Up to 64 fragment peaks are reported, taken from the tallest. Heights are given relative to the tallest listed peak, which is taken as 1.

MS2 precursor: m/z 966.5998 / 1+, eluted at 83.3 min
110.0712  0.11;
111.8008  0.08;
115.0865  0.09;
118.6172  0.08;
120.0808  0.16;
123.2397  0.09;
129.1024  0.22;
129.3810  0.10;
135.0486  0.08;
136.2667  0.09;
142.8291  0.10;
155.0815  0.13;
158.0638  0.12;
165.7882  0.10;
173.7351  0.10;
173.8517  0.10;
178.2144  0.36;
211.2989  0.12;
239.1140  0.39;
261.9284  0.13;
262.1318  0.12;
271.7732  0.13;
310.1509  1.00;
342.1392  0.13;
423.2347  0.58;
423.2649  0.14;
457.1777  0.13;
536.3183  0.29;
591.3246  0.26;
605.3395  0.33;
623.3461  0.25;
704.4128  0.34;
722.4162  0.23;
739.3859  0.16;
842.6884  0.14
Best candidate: THALLSVLL
Match confidence: very strong
Modified residues: none; Matched intensity: 50%; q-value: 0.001; Source protein: Ubiquitin carboxyl-terminal hydrolase BAP1 (BAP1, Q92560); Position in protein: 93-101; Protein's organism: Homo sapiens; Measured neutral mass: 965.593 Da; Order not shown by the fragments: T1-H2
Peaks accounted for: 310.1509: b3, 423.2347: b4, 239.1140: b2, 704.4128: b7-H2O, 605.3395: b6-H2O, 536.3183: b5, 623.3461: b6, 722.4162: b7, 110.0712: immonium H

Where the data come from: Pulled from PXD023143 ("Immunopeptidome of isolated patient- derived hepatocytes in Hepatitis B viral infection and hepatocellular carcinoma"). The analysed material came from Homo sapiens. Conditions of this sample: extract: HLA-I bound peptides (immunoprecipitation). The spectra come from peptides that were not subjected to protease digestion. Mass spectrometer Orbitrap Fusion Lumos, fragmentation HCD.